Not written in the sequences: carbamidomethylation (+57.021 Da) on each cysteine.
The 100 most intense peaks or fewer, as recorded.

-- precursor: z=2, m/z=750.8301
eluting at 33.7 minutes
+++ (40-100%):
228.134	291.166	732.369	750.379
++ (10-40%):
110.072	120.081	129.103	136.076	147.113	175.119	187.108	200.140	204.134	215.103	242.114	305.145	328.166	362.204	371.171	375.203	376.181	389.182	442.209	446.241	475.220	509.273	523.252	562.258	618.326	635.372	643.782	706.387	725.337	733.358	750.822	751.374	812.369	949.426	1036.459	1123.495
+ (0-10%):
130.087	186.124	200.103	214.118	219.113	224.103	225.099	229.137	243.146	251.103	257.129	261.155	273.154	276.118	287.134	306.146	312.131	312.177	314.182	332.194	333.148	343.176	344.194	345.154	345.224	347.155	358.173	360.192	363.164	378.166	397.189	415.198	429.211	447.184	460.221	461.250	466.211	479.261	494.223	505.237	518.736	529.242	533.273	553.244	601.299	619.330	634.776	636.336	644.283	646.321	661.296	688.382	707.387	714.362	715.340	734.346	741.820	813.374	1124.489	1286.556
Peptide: DVYSSHSYSYHR
Assignment confidence: secure, 99%
Next best: none close
PTMs: none | Chemical formula: C66H89N19O22 | Precursor mass error: +1.8 ppm | Matched intensity: 23% | Bond coverage: 8 of 11 | Source protein: SHSP domain-containing protein (hsp-43, B0M0L8) | Species: Caenorhabditis elegans
Fragment assignments:
| m/z | ion |
|---|---|
| 110.072 | imm H |
| 136.076 | imm Y |
| 175.119 | y1 |
| 187.108 | a2 |
| 215.103 | b2 |
| 312.131 | int. SSH |
| 312.177 | y2 |
| 378.166 | b3 |
| 447.184 | b4-H2O |
| 466.211 | y7-H2O 2+ |
| 475.220 | y7 2+ |
| 518.736 | y8 2+ |
| 553.244 | y9-H2O 2+ |
| 634.776 | y10-H2O 2+ |
| 643.782 | y10 2+ |
| 644.283 | y10 2+ M+1 |
| 725.337 | y5 |
| 741.820 | p-H2O 2+ |
| 812.369 | y6 |
| 813.374 | y6 M+1 |
| 949.426 | y7 |
| 1036.459 | y8 |
| 1123.495 | y9 |
| 1124.489 | y9 M+1 |
| 1286.556 | y10 |

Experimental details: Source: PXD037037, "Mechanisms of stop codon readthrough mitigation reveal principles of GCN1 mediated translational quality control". Species listed for the study: Caenorhabditis elegans and Homo sapiens. enzyme=trypsin. Fragmentation was carried out by HCD, with Q Exactive HF as the instrument.